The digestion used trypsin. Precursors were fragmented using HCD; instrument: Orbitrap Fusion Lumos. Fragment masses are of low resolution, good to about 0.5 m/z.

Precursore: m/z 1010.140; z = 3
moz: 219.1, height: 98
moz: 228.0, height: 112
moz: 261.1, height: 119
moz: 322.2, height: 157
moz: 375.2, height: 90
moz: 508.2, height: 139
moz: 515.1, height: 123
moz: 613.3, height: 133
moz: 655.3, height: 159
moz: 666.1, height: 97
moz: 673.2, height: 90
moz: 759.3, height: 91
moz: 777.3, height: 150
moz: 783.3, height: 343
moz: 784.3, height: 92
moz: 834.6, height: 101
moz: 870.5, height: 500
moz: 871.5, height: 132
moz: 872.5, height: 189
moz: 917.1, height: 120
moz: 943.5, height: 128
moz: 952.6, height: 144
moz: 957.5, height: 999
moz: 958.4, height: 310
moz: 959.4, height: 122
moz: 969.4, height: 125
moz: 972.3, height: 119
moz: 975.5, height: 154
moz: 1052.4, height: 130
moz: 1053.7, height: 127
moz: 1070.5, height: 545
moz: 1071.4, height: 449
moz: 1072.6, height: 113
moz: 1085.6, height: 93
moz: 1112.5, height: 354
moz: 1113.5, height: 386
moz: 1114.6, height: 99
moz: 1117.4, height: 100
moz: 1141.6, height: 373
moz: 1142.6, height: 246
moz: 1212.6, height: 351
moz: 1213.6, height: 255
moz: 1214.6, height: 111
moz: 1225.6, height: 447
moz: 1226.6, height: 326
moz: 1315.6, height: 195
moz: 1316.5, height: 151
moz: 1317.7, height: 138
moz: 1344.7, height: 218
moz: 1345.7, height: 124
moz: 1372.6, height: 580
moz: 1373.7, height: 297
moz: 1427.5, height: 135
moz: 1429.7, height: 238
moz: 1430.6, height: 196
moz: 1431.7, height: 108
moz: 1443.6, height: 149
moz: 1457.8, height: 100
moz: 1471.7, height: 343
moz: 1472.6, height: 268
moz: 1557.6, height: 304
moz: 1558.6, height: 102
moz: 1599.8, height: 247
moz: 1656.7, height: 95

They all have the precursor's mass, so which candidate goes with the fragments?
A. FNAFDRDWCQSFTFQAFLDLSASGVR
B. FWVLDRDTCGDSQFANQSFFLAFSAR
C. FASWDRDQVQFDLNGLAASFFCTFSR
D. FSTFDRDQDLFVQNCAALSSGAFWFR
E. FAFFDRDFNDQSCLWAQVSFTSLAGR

D.

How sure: 99%
Ions assigned: 322.2 (y2) | 508.2 (y3) | 613.3 (b10^2) | 655.3 (y4) | 783.3 (y6) | 784.3 (y6 13C) | 870.5 (y7) | 871.5 (y7 13C) | 957.5 (y8) | 958.4 (y8 13C) | 1070.5 (y9) | 1071.4 (y9 13C) | 1112.5 (b9) | 1141.6 (y10) | 1142.6 (y10 13C) | 1212.6 (y11) | 1213.6 (y11 13C) | 1225.6 (b10) | 1226.6 (b10 13C) | 1315.6 (y12) | 1316.5 (y12 13C) | 1372.6 (b11) | 1373.7 (b11 13C) | 1429.7 (y13) | 1430.6 (y13 13C) | 1443.6 (a12) | 1471.7 (b12) | 1472.6 (b12 13C) | 1557.6 (y14) | 1558.6 (y14 13C) | 1599.8 (b13) | 1656.7 (y15)